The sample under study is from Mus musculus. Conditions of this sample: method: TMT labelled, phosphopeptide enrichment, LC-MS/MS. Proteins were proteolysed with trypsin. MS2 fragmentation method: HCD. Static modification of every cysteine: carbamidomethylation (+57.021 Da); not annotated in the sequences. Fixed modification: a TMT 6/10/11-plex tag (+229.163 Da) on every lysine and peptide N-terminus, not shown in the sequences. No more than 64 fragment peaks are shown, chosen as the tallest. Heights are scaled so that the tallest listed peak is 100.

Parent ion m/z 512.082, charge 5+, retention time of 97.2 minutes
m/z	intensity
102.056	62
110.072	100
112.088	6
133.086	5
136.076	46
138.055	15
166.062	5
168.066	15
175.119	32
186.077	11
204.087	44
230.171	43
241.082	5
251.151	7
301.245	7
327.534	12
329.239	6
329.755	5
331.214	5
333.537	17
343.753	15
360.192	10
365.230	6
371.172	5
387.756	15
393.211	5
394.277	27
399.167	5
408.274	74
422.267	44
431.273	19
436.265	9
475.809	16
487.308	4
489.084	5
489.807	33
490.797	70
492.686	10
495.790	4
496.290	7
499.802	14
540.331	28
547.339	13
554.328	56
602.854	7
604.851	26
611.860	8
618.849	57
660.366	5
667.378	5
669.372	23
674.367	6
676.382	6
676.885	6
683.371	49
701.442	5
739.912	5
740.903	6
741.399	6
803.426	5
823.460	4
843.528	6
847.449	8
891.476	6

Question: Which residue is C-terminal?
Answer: The residue is arginine (R).

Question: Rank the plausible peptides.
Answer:
  VKEYEEEIHS(ph)LKER | 99%

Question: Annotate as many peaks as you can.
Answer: 110.072 = H immonium | 408.274 = b3^2+ | 490.797 = y6-H3PO4^2+ | 102.056 = E immonium | 618.849 = b6^2+ | 554.328 = b5^2+ | 683.371 = b7^2+ | 136.076 = Y immonium | 422.267 = y5-H3PO4^2+ | 230.171 = whole tag | 489.807 = b4^2+ | 175.119 = y1 | 343.753 = b2^2+ | 387.756 = y4^2+ | 547.339 = y7-H3PO4^2+ | 360.192 = y6^3+ | 611.860 = y8-H3PO4^2+ | 301.245 = a1 | 251.151 = int IH | 674.367 = b7-H2O^2+ | 676.885 = y9-H3PO4^2+ isotope | 676.382 = y9-H3PO4^2+ | 843.528 = y5-H3PO4 | 329.239 = b1 | 741.399 = y10-H3PO4^2+ isotope | 740.903 = y10-H3PO4^2+ | 112.088 = R-NH3 immonium | 331.214 = y3^2+ | 739.912 = b8^2+ | 487.308 = int KE

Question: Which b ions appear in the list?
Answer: b1, b2, b3, b4, b5, b6, b7 and b8.